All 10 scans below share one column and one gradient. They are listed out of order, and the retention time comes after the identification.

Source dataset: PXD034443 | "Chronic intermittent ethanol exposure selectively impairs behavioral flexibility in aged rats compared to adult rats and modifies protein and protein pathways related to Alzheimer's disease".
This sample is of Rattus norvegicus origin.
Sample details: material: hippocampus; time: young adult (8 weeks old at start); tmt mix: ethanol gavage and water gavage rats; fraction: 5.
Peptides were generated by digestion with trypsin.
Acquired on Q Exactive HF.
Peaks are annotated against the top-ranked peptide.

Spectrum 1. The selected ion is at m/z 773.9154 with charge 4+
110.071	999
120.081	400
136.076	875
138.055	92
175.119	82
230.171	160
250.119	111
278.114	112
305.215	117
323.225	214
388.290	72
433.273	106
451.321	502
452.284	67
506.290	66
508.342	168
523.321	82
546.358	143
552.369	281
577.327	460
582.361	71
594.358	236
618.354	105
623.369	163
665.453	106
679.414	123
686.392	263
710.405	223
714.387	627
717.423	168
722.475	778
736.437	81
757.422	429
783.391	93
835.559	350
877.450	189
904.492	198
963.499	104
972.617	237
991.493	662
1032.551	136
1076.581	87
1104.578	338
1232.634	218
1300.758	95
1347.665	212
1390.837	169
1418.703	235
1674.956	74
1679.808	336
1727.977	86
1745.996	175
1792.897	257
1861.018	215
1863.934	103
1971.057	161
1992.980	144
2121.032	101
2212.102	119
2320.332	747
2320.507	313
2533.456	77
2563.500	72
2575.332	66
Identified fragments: y(1)+ (451.321) | y(2)+ (552.369) | y(3)+ (665.453) | y(4)+ (722.475) | y(5)+ (835.559) | y(6)+ (972.617) | y(9)+ (1300.758) | y(12)+ (1674.956) | y(13)+ (1745.996) | y(14)+ (1861.018) | b(2)+ (506.290) | b(3)+ (577.327) | b(4)+ (714.387) | b(5)+ (877.450) | b(6)+ (991.493) | b(7)+ (1104.578) | b(8)+ (1232.634) | b(9)+ (1347.665) | b(10)+ (1418.703) | b(11)++ (783.391) | b(12)+ (1679.808) | b(13)+ (1792.897) | b(14)+ (1863.934) | b(15)+ (1992.980) | b(16)+ (2121.032) | y(13)-H2O+ (1727.977) | y(15)-H2O+ (1971.057) | a(4)+ (686.392) | a(6)+ (963.499) | a(7)+ (1076.581) | int(YN-CO) (250.119) | int(YN) (278.114) | imm(H) (110.071) | imm(F) (120.081) | imm(Y) (136.076) | whole tag (305.215)
Leading candidate: (tmtpro)-SNAHYNLQN(deam)AFNLAEQHLGLTK(tmtpro)
Conf.: 0.98
Retention time: 84.4 min

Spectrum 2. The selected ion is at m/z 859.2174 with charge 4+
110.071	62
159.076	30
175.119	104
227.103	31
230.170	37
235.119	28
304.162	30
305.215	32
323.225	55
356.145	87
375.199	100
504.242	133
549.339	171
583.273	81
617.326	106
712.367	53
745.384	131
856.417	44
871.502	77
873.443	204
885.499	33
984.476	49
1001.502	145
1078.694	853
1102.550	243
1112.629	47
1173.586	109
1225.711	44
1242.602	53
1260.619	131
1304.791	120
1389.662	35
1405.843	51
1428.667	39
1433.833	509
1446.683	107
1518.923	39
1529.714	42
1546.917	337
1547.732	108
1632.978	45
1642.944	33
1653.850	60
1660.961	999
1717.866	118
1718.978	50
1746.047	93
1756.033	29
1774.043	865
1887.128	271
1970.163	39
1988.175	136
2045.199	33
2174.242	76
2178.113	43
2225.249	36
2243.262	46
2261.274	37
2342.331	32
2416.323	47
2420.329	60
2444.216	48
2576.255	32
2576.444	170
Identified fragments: y(1)+ (175.119) | y(2)+ (304.162) | y(3)+ (375.199) | y(4)+ (504.242) | y(5)+ (617.326) | y(6)+ (745.384) | y(7)+ (873.443) | y(8)+ (1001.502) | y(9)+ (1102.550) | y(10)+ (1173.586) | y(11)+ (1260.619) | y(12)+ (1389.662) | y(13)+ (1446.683) | y(14)+ (1547.732) | b(2)+ (549.339) | b(4)+ (1078.694) | b(6)+ (1304.791) | b(7)+ (1433.833) | b(8)+ (1546.917) | b(9)+ (1660.961) | b(10)+ (1774.043) | b(11)+ (1887.128) | b(12)+ (1988.175) | b(13)+ (2045.199) | b(14)+ (2174.242) | b(15)+ (2261.274) | y(7)-NH3+ (856.417) | y(8)-NH3+ (984.476) | y(11)-H2O+ (1242.602) | y(13)-H2O+ (1428.667) | y(14)-H2O+ (1529.714) | b(9)-H2O+ (1642.944) | b(10)-H2O+ (1756.033) | b(12)-H2O+ (1970.163) | b(15)-H2O+ (2243.262) | b(17)-NH3+ (2416.323) | a(7)+ (1405.843) | a(8)+ (1518.923) | a(10)+ (1746.047) | int(TG) (159.076) | int(PE) (227.103) | int(PEE) (356.145) | int(PEEIN) (583.273) | int(PK(tmtpro)PEE) (885.499) | whole tag (305.215)
Leading candidate: (tmtpro)-MIPK(tmtpro)PEEINLLTGESATQQQIEAER
Conf.: 0.99
Retention time: 91.1 min

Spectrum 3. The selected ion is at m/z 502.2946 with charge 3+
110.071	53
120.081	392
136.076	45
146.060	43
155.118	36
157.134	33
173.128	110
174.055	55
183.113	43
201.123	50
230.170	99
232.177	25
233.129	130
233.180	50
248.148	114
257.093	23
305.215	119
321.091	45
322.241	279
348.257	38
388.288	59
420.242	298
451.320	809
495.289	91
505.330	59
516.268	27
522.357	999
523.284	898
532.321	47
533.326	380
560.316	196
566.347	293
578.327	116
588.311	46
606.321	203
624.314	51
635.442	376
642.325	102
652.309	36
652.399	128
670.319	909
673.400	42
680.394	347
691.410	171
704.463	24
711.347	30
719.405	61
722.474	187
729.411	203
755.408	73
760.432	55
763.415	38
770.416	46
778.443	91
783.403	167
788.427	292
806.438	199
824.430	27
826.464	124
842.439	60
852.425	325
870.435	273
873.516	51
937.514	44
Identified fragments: y(1)+ (451.320) | y(2)+ (522.357) | y(3)+ (635.442) | y(4)+ (722.474) | b(1)+ (523.284) | b(2)+ (670.319) | b(3)+ (783.403) | b(4)+ (870.435) | y(2)-NH3+ (505.330) | y(4)-H2O+ (704.463) | b(2)-CH4SO+ (606.321) | b(2)-H2O+ (652.309) | b(3)-CH4SO+ (719.405) | b(4)-CH4SO+ (806.438) | b(4)-H2O+ (852.425) | a(1)+ (495.289) | a(2)+ (642.325) | a(3)+ (755.408) | a(4)+ (842.439) | int(LS-CO) (173.128) | int(LS-H2O) (183.113) | int(LS) (201.123) | whole tag (305.215)
Leading candidate: (tmtpro)-W(diox)M(ox)LSLAK(tmtpro)
Conf.: 0.90
Retention time: 81.1 min

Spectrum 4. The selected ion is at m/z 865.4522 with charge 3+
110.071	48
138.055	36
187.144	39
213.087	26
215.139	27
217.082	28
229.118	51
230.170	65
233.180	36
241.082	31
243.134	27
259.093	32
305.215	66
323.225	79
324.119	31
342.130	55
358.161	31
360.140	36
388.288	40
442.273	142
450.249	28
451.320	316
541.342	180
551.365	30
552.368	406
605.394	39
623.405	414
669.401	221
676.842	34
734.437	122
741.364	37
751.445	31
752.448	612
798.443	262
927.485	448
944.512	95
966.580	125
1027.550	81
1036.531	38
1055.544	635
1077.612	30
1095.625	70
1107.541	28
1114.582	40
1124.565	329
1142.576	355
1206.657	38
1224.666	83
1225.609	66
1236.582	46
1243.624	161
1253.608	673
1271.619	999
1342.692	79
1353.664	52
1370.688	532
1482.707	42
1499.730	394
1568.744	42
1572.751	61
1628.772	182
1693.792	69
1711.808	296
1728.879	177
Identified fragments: y(1)+ (451.320) | y(2)+ (552.368) | y(3)+ (623.405) | y(4)+ (752.448) | y(6)+ (966.580) | y(7)+ (1095.625) | y(8)+ (1224.666) | b(1)+ (442.273) | b(2)+ (541.342) | b(3)+ (669.401) | b(4)+ (798.443) | b(5)+ (927.485) | b(6)+ (1055.544) | b(7)+ (1142.576) | b(8)+ (1271.619) | b(9)+ (1370.688) | b(10)+ (1499.730) | b(11)+ (1628.772) | y(3)-H2O+ (605.394) | y(4)-H2O+ (734.437) | y(7)-H2O+ (1077.612) | y(8)-H2O+ (1206.657) | b(7)-H2O+ (1124.565) | b(8)-H2O+ (1253.608) | b(9)-NH3+ (1353.664) | b(9)-H2O++ (676.842) | b(10)-NH3+ (1482.707) | b(10)-H2O++ (741.364) | b(12)-H2O+ (1711.808) | a(6)+ (1027.550) | a(7)+ (1114.582) | a(8)+ (1243.624) | a(9)+ (1342.692) | int(TI-CO) (187.144) | int(TI) (215.139) | int(SE) (217.082) | int(EV) (229.118) | int(EE-H2O) (241.082) | int(IE) (243.134) | int(EE) (259.093) | int(EET-H2O) (342.130) | int(EVE) (358.161) | int(EET) (360.140) | imm(H) (110.071) | whole tag (305.215)
Leading candidate: (tmtpro)-HVQEEQSEVEETIEATK(tmtpro)
Conf.: 0.99
Retention time: 66.4 min

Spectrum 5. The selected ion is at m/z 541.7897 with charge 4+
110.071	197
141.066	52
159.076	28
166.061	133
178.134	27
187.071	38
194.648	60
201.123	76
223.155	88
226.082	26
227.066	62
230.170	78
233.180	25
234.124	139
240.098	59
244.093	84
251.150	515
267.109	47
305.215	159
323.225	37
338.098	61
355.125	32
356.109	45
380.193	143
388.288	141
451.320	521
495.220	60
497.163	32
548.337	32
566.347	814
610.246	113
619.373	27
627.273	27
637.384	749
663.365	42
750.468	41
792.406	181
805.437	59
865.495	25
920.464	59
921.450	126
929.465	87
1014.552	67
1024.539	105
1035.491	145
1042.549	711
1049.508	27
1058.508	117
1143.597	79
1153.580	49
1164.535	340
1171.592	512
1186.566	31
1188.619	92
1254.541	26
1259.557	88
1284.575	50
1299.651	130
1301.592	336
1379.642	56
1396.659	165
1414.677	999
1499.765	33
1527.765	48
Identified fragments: y(1)+ (451.320) | y(2)+ (566.347) | y(3)+ (637.384) | y(4)+ (750.468) | y(5)+ (865.495) | b(2)+ (251.150) | b(3)+ (380.193) | b(4)+ (495.220) | b(5)+ (610.246) | b(6)+ (1042.549) | b(7)+ (1171.592) | b(8)+ (1299.651) | b(9)+ (1414.677) | b(10)+ (1527.765) | y(2)-H2O+ (548.337) | y(3)-H2O+ (619.373) | b(6)-H2O+ (1024.539) | b(7)-H2O+ (1153.580) | b(9)-H2O+ (1396.659) | a(2)+ (223.155) | a(6)+ (1014.552) | a(7)+ (1143.597) | a(10)+ (1499.765) | int(AD-CO) (159.076) | int(AD) (187.071) | int(QD) (244.093) | int(HE) (267.109) | int(HEDD) (497.163) | int(DDK(tmtpro)) (663.365) | int(EDDK(tmtpro)) (792.406) | int(DK(tmtpro)EQ) (805.437) | imm(H) (110.071) | whole tag (305.215)
Leading candidate: LHEDDK(tmtpro)EQDIADK(tmtpro)
Conf.: 0.99
Retention time: 39.2 min

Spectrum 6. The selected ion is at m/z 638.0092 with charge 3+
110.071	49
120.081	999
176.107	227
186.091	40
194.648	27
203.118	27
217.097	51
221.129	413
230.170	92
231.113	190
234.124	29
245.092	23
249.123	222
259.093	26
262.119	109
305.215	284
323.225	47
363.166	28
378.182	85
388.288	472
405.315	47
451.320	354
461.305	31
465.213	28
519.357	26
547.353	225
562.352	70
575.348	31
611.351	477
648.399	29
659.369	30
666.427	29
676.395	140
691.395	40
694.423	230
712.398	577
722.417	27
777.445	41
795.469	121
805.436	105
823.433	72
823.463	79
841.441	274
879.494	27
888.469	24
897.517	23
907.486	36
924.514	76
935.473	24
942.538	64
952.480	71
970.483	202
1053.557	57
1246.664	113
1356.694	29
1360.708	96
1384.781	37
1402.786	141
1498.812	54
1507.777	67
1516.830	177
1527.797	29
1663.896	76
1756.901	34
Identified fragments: y(1)+ (451.320) | y(2)+ (611.351) | y(3)+ (712.398) | y(4)+ (841.441) | y(5)+ (970.483) | y(6)+ (1402.786) | y(7)+ (1516.830) | y(8)+ (1663.896) | b(2)+ (249.123) | b(5)+ (942.538) | y(4)-H2O+ (823.433) | y(5)-H2O+ (952.480) | y(6)-H2O+ (1384.781) | y(7)-H2O+ (1498.812) | b(2)-H2O+ (231.113) | b(3)-H2O+ (378.182) | a(2)+ (221.129) | int(FN-CO) (234.124) | int(EE) (259.093) | int(FN) (262.119) | int(TFN) (363.166) | int(NK(tmtpro)-CO) (519.357) | int(NK(tmtpro)) (547.353) | int(K(tmtpro)E) (562.352) | int(NK(tmtpro)E) (676.395) | int(K(tmtpro)EE) (691.395) | int(FNK(tmtpro)) (694.423) | int(TFNK(tmtpro)) (795.469) | int(NK(tmtpro)EE) (805.436) | int(FNK(tmtpro)E) (823.463) | imm(F) (120.081) | whole tag (305.215)
Leading candidate: FTFNK(tmtpro)EETC(cam)K(tmtpro)
Conf.: 0.99
Retention time: 51.9 min

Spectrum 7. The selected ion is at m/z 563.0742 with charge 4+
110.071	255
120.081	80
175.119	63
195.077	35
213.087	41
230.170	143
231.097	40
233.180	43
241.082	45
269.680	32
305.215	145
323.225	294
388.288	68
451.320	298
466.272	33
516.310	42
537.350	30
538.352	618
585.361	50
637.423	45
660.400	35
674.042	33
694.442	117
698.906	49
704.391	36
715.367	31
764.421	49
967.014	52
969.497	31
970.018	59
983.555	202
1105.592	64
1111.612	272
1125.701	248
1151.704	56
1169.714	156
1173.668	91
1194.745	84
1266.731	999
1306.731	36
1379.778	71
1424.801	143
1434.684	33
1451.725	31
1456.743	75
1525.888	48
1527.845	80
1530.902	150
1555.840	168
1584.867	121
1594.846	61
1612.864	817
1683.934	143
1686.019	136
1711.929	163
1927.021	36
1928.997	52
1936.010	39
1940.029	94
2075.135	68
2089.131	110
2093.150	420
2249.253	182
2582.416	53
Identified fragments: y(1)+ (451.320) | y(2)+ (538.352) | y(2)++ (269.680) | y(3)+ (637.423) | y(4)+ (694.442) | y(7)+ (983.555) | b(4)+ (1151.704) | b(5)+ (1266.731) | b(7)+ (1424.801) | b(8)+ (1555.840) | b(9)+ (1612.864) | b(10)+ (1711.929) | b(6)-NH3+ (1306.731) | b(7)-NH3++ (704.391) | b(9)-H2O+ (1594.846) | a(8)+ (1527.845) | a(9)+ (1584.867) | a(10)+ (1683.934) | whole tag (305.215)
Leading candidate: (tmtpro)-RK(tmtpro)EEN(deam)GTMGVSK(tmtpro)
Conf.: 0.99
Retention time: 38.7 min

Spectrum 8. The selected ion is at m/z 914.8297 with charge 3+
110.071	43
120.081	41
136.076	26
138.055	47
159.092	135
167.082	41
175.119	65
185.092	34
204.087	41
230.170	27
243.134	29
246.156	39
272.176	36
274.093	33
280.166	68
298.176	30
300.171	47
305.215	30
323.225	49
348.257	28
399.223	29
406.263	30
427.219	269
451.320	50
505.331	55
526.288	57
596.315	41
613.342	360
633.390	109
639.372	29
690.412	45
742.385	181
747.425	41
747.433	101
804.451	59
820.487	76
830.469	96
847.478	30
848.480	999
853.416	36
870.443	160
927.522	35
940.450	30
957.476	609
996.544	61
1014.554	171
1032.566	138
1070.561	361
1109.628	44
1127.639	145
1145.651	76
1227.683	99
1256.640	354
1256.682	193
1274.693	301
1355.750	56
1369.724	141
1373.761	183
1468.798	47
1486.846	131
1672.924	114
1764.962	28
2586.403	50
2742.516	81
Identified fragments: y(1)+ (175.119) | y(2)+ (246.156) | y(6)+ (613.342) | y(7)+ (742.385) | y(8)+ (870.443) | y(9)+ (957.476) | y(10)+ (1070.561) | y(11)+ (1256.640) | y(12)+ (1369.724) | y(13)+ (1468.798) | b(1)+ (406.263) | b(2)+ (505.331) | b(3)+ (633.390) | b(4)+ (690.412) | b(5)+ (747.433) | b(6)+ (848.480) | b(8)+ (1032.566) | b(9)+ (1145.651) | b(10)+ (1274.693) | b(11)+ (1373.761) | b(12)+ (1486.846) | b(13)+ (1672.924) | y(6)-NH3+ (596.315) | y(8)-NH3+ (853.416) | y(9)-NH3+ (940.450) | b(6)-H2O+ (830.469) | b(7)-H2O+ (927.522) | b(8)-H2O+ (1014.554) | b(9)-H2O+ (1127.639) | b(10)-H2O+ (1256.682) | b(11)-H2O+ (1355.750) | a(6)+ (820.487) | int(PS-H2O) (167.082) | int(PS) (185.092) | int(LE) (243.134) | int(LW-CO) (272.176) | int(PSL-H2O) (280.166) | int(PSL) (298.176) | int(LW) (300.171) | int(TPSL) (399.223) | int(PSLE) (427.219) | int(PSLEV) (526.288) | int(PSLEVL) (639.372) | imm(W) (159.092) | whole tag (305.215)
Leading candidate: (tmtpro)-TVQGGTPSLEVLWLSQEPAAQAR
Conf.: 0.99
Retention time: 99.2 min

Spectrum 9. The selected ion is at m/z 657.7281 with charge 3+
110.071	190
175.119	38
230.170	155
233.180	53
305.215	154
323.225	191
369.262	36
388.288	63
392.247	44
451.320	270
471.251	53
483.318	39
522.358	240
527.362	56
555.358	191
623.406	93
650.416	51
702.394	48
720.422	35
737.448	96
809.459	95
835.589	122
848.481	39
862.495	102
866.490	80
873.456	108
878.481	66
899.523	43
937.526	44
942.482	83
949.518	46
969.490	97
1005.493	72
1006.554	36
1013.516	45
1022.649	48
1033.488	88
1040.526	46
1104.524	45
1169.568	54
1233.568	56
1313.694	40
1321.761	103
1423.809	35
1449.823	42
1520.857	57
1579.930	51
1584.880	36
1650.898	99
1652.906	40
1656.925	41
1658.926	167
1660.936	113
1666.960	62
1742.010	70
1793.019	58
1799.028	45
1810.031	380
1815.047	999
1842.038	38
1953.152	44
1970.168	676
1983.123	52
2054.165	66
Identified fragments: y(1)+ (451.320) | y(2)+ (522.358) | y(3)+ (650.416) | y(5)+ (862.495) | y(7)+ (1006.554) | b(1)++ (369.262) | b(3)++ (483.318) | b(4)+ (1022.649) | b(7)+ (1321.761) | b(8)+ (1449.823) | b(9)+ (1520.857) | whole tag (305.215)
Leading candidate: (tmtpro)-K(tmtpro)VEGSPN(deam)QAK(tmtpro)
Conf.: 0.98
Retention time: 39.1 min

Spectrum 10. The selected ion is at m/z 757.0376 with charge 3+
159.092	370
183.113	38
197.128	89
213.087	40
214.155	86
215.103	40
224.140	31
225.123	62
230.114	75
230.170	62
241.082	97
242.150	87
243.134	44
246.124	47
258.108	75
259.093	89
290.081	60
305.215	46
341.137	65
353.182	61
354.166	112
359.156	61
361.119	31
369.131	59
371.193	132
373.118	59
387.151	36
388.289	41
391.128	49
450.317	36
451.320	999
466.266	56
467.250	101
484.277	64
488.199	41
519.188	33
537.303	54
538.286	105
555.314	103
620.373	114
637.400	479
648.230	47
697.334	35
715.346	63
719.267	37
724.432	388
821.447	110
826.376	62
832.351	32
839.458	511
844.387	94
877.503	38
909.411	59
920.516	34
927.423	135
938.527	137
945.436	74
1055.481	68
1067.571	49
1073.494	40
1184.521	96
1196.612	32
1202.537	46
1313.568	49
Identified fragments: y(1)+ (451.320) | y(2)+ (637.400) | y(3)+ (724.432) | y(4)+ (839.458) | y(5)+ (938.527) | y(6)+ (1067.571) | y(7)+ (1196.612) | b(2)+ (242.150) | b(3)+ (371.193) | b(4)+ (484.277) | b(5)+ (555.314) | b(6)+ (715.346) | b(7)+ (844.387) | b(8)+ (945.436) | b(9)+ (1073.494) | b(10)+ (1202.537) | y(2)-NH3+ (620.373) | y(4)-H2O+ (821.447) | y(5)-H2O+ (920.516) | b(2)-H2O+ (224.140) | b(2)-NH3+ (225.123) | b(3)-H2O+ (353.182) | b(3)-NH3+ (354.166) | b(4)-H2O+ (466.266) | b(4)-NH3+ (467.250) | b(5)-H2O+ (537.303) | b(5)-NH3+ (538.286) | b(6)-H2O+ (697.334) | b(7)-H2O+ (826.376) | b(8)-H2O+ (927.423) | b(9)-H2O+ (1055.481) | b(10)-H2O+ (1184.521) | b(11)-H2O+ (1313.568) | a(2)+ (214.155) | int(VD) (215.103) | int(TQ) (230.114) | int(EE-H2O) (241.082) | int(LE) (243.134) | int(QE) (258.108) | int(EE) (259.093) | int(C(cam)E) (290.081) | int(ETQ) (359.156) | int(AC(cam)E) (361.119) | int(C(cam)ET-H2O) (373.118) | int(QEE) (387.151) | int(C(cam)ET) (391.128) | int(ETQE) (488.199) | int(C(cam)ETQ) (519.188) | imm(W) (159.092) | whole tag (305.215)
Leading candidate: QLELAC(cam)ETQEEVDSWK(tmtpro)
Conf.: 0.99
Retention time: 85.5 min